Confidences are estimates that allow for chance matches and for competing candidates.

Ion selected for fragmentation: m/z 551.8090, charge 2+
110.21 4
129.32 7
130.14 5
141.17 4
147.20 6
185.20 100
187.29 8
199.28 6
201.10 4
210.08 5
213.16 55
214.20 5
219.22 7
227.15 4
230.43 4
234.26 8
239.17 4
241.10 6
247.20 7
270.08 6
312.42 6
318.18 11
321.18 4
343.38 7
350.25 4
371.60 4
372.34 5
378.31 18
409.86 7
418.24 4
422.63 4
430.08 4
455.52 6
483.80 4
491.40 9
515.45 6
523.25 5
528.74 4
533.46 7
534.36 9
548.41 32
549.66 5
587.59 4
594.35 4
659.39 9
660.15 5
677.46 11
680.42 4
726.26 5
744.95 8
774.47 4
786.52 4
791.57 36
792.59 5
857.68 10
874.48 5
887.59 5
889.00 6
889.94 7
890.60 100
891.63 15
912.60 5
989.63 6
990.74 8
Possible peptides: {"IVVNEGLGSSK": "99%"}
Elemental formula: C47H83N13O17 | Mass error: +0.4 ppm | Cleavages seen: 10 of 10 | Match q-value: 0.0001 | Taxon: Deinococcus radiodurans | Precursor neutral mass: 1101.603 Da | Residues whose order the peaks leave open: none
Ions assigned: 147.20: y(1) | 185.20: a(2) | 213.16: b(2) | 234.26: y(2) | 312.42: b(3) | 321.18: y(3) | 378.31: y(4) | 491.40: y(5) | 548.41: y(6) | 594.35: b(6)-H2O | 659.39: y(7)-H2O | 677.46: y(7) | 774.47: y(8)-NH3 | 791.57: y(8) | 792.59: y(8) isotope | 890.60: y(9) | 891.63: y(9) isotope | 989.63: y(10)

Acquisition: Digested with trypsin. Note that fragmentation was by HCD. Expect fragment mass errors of up to 0.5 m/z.